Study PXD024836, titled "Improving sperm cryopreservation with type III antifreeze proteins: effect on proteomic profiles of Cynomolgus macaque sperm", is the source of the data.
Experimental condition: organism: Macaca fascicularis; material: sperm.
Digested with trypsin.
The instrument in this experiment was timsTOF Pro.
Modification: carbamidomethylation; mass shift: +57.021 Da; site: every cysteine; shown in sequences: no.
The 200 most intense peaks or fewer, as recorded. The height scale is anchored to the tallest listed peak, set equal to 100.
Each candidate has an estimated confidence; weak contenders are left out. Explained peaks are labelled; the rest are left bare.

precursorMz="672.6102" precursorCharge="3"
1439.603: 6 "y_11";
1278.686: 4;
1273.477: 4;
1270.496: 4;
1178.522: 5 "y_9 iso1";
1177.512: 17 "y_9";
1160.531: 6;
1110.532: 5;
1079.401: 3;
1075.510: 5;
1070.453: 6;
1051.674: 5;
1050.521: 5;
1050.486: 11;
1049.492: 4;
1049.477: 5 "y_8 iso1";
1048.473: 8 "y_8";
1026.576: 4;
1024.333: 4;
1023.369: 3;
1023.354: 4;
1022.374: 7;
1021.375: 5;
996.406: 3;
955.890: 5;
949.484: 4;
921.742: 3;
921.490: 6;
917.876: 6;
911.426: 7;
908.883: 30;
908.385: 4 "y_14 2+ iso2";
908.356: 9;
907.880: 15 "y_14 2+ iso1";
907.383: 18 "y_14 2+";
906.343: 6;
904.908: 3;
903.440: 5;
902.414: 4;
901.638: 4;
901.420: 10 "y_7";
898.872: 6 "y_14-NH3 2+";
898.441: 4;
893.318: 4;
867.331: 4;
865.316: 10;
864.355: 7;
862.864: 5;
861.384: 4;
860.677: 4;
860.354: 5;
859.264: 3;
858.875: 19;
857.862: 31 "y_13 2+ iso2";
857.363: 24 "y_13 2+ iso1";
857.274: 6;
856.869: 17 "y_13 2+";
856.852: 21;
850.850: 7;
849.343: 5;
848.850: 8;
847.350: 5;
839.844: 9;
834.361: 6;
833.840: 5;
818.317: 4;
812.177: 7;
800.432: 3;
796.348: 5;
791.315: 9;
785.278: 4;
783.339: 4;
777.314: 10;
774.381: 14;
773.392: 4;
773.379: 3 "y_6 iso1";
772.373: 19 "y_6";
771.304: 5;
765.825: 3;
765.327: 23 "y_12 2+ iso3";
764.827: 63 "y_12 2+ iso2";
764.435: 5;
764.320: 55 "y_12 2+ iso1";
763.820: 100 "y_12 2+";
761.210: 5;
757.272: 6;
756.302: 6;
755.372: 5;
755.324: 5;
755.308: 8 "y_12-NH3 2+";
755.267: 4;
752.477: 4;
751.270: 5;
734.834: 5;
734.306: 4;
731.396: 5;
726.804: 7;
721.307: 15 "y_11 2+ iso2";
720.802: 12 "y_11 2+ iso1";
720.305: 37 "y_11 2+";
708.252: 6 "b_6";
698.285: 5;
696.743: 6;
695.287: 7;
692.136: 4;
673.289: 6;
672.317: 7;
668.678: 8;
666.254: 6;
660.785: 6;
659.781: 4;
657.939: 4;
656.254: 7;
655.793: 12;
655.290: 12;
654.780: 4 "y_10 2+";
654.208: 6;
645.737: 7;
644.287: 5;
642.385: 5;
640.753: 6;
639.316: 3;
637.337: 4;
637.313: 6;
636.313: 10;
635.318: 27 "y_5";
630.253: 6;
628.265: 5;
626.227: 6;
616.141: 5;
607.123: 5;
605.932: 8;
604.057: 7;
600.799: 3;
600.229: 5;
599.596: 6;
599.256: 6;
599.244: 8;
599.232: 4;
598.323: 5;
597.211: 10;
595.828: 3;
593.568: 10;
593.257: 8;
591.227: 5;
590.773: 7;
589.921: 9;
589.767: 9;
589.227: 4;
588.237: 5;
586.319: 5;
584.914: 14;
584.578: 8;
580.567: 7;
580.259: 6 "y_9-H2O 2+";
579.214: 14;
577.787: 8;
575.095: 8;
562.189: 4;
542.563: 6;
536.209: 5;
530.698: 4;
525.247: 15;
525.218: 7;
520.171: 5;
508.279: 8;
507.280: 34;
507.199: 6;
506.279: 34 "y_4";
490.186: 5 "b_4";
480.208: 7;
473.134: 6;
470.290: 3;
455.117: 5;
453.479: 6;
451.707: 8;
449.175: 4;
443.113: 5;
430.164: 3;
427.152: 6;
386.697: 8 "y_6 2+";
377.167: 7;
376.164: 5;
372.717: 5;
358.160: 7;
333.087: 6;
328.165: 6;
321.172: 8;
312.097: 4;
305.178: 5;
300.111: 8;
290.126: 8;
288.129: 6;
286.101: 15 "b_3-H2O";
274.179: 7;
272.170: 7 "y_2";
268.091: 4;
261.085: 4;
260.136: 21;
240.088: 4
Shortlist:
1) DSTWSMMEFEHEPHPR (very strong, 99%)
PTMs: none
Calculated monoisotopic mass: 2014.8302 Da
Precursor mass error: -10.6 ppm
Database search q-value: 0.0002
Measured neutral mass: 2014.809 Da